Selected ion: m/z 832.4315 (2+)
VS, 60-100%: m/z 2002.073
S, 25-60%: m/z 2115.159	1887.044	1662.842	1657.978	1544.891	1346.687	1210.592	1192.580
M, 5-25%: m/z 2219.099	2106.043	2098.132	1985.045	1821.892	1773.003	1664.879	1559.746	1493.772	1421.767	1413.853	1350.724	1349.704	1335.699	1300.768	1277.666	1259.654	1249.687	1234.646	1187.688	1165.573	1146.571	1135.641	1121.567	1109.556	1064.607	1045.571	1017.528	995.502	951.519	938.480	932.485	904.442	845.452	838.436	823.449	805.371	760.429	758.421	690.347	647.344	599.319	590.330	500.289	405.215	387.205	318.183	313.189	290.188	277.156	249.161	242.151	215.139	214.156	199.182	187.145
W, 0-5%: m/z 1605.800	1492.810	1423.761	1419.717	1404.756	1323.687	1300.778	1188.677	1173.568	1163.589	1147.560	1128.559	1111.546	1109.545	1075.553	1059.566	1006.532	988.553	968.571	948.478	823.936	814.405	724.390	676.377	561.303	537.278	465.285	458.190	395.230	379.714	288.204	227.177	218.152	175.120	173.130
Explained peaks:
175.120: y1
288.204: y2
561.303: y5
690.347: y6
805.371: y7
904.442: y8
1017.528: y9
1146.571: y10
1259.654: y11
1346.687: y12
318.183: b2
405.215: b3
647.344: b5
760.429: b6
1128.559: y10-H2O
387.205: b3-H2O
500.289: b4-H2O
290.188: a2
Possible identities:
1. (cam)-LFSLELVDESGEIR (0.70)
Neutral mass: 1662.848 Da

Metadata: This one is from Homo sapiens. The digest was prepared with trypsin. The measurements were made on Orbitrap Exploris 480. Fragment peaks have been charge-reduced to 1+ wherever their charge could be determined.